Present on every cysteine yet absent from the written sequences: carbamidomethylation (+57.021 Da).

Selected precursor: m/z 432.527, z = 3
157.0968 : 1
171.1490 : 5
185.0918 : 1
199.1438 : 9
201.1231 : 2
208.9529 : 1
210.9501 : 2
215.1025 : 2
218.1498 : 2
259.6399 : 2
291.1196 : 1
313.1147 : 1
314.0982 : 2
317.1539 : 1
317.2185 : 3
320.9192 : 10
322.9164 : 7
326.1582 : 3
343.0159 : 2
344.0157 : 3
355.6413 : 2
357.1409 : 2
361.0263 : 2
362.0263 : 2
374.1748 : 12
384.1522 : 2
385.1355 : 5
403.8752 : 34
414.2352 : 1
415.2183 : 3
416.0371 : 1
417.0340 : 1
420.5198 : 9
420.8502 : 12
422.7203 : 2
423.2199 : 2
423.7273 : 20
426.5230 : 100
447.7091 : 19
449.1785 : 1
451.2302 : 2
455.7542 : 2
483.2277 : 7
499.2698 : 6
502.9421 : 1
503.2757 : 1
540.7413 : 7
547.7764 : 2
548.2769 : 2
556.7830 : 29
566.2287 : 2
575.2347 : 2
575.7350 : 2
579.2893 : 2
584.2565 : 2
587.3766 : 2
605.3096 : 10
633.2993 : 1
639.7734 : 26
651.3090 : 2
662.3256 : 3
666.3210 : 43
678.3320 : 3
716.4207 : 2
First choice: QSDAFNDHFSK (99%)
Share of listed intensity explained: 37%
Bond coverage: 8 of 10
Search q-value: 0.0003
Source protein: Signal transduction protein TRAP (traP, Q7A2Q4)
Protein's organism: Staphylococcus aureus
Precursor neutral mass: 1294.559 Da
Fragment annotation: 259.64 is y(4)++; 313.11 is b(3)-H2O; 314.10 is b(3)-NH3; 317.15 is y(5)++; 374.17 is y(6)++; 384.15 is b(4)-H2O; 385.14 is b(4)-NH3; 426.52 is precursor-H2O+++; 447.71 is y(7)++; 449.18 is b(8)-H2O++; 483.23 is y(8)++; 540.74 is y(9)++; 566.23 is b(10)-H2O++; 575.23 is b(10)++; 575.74 is b(10)++ iso1; 584.26 is y(10)++; 633.30 is y(5)

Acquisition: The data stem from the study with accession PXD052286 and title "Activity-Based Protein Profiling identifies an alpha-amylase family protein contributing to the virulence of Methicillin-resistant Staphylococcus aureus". Sample organism: Staphylococcus aureus. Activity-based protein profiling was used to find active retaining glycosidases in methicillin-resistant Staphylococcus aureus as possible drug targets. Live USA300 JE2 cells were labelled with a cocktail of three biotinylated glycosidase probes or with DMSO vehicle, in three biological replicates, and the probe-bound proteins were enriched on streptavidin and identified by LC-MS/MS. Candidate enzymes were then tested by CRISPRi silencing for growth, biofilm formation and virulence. Sample details: strain: USA300 JE2; material: cells; medium: tryptic soy agar with 100 mM MgCl2; time: 24 h growth; extract: streptavidin enrichment of probe-labelled proteins. The proteins had been digested by trypsin. The fragmentation method was CID, and the measurements were made on LTQ Orbitrap.